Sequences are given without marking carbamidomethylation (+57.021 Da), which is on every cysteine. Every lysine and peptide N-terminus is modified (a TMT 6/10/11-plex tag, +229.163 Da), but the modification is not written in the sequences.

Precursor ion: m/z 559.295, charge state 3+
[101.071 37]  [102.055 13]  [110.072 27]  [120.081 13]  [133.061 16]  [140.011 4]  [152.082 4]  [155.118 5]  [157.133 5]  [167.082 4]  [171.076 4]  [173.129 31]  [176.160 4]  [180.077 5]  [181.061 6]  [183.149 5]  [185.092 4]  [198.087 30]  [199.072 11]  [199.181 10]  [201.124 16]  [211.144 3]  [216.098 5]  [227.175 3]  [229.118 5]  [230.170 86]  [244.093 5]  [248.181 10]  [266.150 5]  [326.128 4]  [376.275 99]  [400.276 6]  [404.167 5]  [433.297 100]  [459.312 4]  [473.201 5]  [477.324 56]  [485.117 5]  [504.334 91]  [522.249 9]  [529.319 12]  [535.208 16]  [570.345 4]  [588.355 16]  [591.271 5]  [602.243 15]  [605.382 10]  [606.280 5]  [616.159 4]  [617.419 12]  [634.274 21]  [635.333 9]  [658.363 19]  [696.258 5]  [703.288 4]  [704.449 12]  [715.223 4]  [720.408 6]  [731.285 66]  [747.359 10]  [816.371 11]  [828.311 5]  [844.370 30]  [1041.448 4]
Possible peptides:
1. Y(+79.97)EELQSLAGK	probable, 90%
Modifications: phosphorylation on Y1
Molecular formula: C66[13C]8H121N14[15N]2O25P
Explained intensity: 63%
Cleavages seen: 9 of 9
Neutral mass: 1674.863 Da
Peak identities:
y2	433.297
y1	376.275
y3	504.334
cleaved tag	230.170
b3	731.285
Imm-Q	101.071
SL-CO internal	173.129
b4	844.370
QS-H2O internal	198.087
SL internal	201.124
b2	602.243
Imm-E	102.055
y5	704.449
y4	617.419
a4	816.371
QS internal	216.098
b1	473.201
b6-H2O	1041.448
a3	703.288

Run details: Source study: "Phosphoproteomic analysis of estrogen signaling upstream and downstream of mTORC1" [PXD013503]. Source organism: Homo sapiens. The sample: strain: MCF-7; material: cells; mixed conditions: estrogen; estrogen plus rapamycin. Analysis was carried out on Q Exactive.